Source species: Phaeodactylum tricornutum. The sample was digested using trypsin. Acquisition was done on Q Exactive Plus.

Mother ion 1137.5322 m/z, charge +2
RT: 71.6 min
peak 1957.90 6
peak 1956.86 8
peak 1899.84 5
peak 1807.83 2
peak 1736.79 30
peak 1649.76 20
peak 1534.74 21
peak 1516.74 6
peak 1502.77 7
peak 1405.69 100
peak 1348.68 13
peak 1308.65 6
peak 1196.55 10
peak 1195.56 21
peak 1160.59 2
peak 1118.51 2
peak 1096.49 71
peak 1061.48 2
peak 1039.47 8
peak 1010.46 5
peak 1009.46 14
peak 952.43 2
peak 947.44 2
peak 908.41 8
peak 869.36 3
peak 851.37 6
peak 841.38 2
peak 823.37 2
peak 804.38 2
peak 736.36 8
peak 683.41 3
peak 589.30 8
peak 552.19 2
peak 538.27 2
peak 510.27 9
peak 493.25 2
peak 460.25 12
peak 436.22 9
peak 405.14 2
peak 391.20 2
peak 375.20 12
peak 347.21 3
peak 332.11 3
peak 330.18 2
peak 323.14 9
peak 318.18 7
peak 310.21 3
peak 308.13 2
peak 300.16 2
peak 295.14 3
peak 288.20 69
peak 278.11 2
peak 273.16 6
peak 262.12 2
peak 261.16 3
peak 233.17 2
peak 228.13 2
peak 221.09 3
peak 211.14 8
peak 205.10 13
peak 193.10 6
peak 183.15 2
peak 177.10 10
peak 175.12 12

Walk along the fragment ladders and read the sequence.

In neutral form, the 2+ precursor at m/z 1137.5322 has a mass of 2273.050 Da.

The y-ion series, read from the C-terminus, with a start of 19.018 (water plus a proton):
y1 175.12: +156.10 = R
y2 288.20: +113.08 = L/I
y4 460.25: +172.05 = maybe D + G; order not shown
y5 589.30: +129.05 = E
y6 736.36: +147.06 = F
y7 908.41: +172.05 = D(+57.02)
y8 1009.46: +101.05 = T
y9 1096.49: +87.03 = S
y10 1195.56: +99.07 = V
y11 1308.65: +113.09 = L/I
y12 1405.69: +97.04 = P
y13 1534.74: +129.05 = E
y14 1649.76: +115.02 = D
y15 1736.79: +87.03 = S
y16 1899.84: +163.05 = Y
y17 1956.86: +57.02 = G
What is left from the last y ion to MH+: 317.20 = a gap that this step does not resolve

b ions, from the N-terminus, starting at a proton (1.007):
b2 205.10: +204.09 = maybe F + G; order not shown
b3 318.18: +113.08 = L/I
b4 375.20: +57.02 = G
b5 538.27: +163.07 = Y
b(n) 869.36: +331.09 = a gap that this step does not resolve

Partial sequence: <204.09>LGYSDEPLVSTD[+57.0215]FE<172.05>LR. Mass does not tell L from I, so L stands for either.

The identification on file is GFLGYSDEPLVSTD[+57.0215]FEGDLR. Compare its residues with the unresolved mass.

GF weighs 204.090, for the gap of 204.09.
GD weighs 172.048, for the gap of 172.05.
Its calculated mass is 2273.049 Da, and the precursor gives 2273.050.

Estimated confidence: strong
Identified fragments:
* 1405.69 = y12
* 1096.49 = y9
* 288.20 = y2
* 1736.79 = y15
* 1534.74 = y13
* 1195.56 = y10
* 1649.76 = y14
* 1009.46 = y8
* 205.10 = b2
* 175.12 = y1
* 460.25 = y4
* 375.20 = b4
* 177.10 = a2
* 510.27 = a5
* 736.36 = y6
* 1956.86 = y17
* 908.41 = y7
* 211.14 = internal PL
* 589.30 = y5
* 318.18 = b3
* 1308.65 = y11
* 1516.74 = y13-H2O
* 851.37 = b8-H2O
* 193.10 = internal GY-CO
* 1899.84 = y16
* 221.09 = internal GY
* 261.16 = internal FL
* 347.21 = a4
* 310.21 = internal PLV
* 869.36 = b8
* 332.11 = internal SDE
* 183.15 = internal PL-CO
* 538.27 = b5
* 308.13 = internal GYS
* 233.17 = internal FL-CO